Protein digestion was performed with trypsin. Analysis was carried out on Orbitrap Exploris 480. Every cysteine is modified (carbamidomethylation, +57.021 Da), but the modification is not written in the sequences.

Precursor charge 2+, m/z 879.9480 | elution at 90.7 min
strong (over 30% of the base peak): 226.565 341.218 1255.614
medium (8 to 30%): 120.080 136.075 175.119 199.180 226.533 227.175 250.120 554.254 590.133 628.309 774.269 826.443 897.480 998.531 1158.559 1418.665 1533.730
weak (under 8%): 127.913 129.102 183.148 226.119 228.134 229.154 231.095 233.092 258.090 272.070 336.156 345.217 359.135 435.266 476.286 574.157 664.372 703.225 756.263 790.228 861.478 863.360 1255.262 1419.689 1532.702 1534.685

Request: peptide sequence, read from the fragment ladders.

The precursor ion (m/z 879.9480, charge 2+) has a neutral mass of 1757.881 Da.

y ions, from the C-terminus, starting at water plus a proton (19.018):
y1 175.119: +156.101 = R
y3 435.266: +260.147 = a gap that fits F + L/I (order open)
y? 826.443: +391.177 = residues left unassigned
y? 897.480: +71.037 = A
y? 998.531: +101.051 = T
y? 1158.559: +160.028 = C(+57.02)
y? 1255.614: +97.055 = P
y? 1418.665: +163.051 = Y
y? 1532.702: +114.037 = N
Delta mass, final y ion to intact peptide (MH+): 226.19 = possibly L/I + L/I

b ions in order from the N-terminus, measured from a proton (1.007):
b2 227.175: +226.168 = possibly L/I + L/I
b3 341.218: +114.043 = N

The steps fix [226.168 Da]NYPCTA[391.177 Da][260.147 Da]R, where a mass stands for residues that they leave open.

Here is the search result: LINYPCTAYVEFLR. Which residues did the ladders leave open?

Gap 226.168 -> LI (226.168)
Gap 391.177 -> YVE (391.174)
Gap 260.147 -> FL (260.152)
Total: 1757.881 Da calculated, 1757.881 Da from the precursor.

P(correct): 99%
Assigned peaks: 120.08 = immonium F | 136.08 = immonium Y | 175.12 = y1 | 199.18 = a2 | 227.18 = b2 | 228.13 = internal IN | 258.09 = internal PC | 336.16 = internal TAY | 341.22 = b3 | 359.14 = internal PCT | 435.27 = y3 | 628.31 = y10²⁺ | 826.44 = y6 | 897.48 = y7 | 998.53 = y8 | 1158.56 = y9 | 1255.61 = y10 | 1418.67 = y11 | 1532.70 = y12